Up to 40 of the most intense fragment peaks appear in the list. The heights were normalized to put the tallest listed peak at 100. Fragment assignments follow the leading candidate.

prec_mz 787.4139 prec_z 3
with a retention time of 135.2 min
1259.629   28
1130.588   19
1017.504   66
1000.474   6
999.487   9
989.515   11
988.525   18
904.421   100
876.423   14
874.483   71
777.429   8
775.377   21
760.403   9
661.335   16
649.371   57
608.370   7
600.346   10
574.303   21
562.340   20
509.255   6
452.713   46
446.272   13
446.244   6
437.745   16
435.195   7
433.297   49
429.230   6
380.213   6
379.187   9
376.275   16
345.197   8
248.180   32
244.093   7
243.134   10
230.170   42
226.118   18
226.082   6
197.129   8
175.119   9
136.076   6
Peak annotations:
226.082  int(NE-H2O)
226.118  int(PQ)
230.170  cleaved tag
243.134  int(EL)
244.093  int(NE)
345.197  b1
376.275  y1
380.213  y5-H2O++
429.230  y6-NH3++
433.297  y2
437.745  y6++
446.244  b2
562.340  y3
574.303  b3
649.371  y4
661.335  b4
760.403  y5-NH3
775.377  b5
777.429  y5
874.483  y6
876.423  a6
904.421  b6
988.525  y7
989.515  a7
999.487  b7-H2O
1000.474  b7-NH3
1017.504  b7
1130.588  b8
1259.629  b9
Sequence: [+229.1629]-DTQSNELIEINPQSEGK[+229.1629]
P(correct): 0.99
Mods: a TMT 6/10/11-plex tag on the N-terminus and a TMT 6/10/11-plex tag on K17 | Elemental formula: C94[13C]8H168N24[15N]2O37 | Theoretical neutral mass: 2359.2273 Da | Mass error: -3.1 ppm | Matched intensity: 82% | Bonds covered: 16 of 16 | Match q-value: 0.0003 | Taxon: Homo sapiens | Observed mass: 2359.220 Da | Order taken from the database: none

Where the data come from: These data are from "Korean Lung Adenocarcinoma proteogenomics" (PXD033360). The biological source of the sample is Homo sapiens. Proteins were digested with trypsin. Tandem mass spectra were obtained on Q Exactive by means of HCD fragmentation.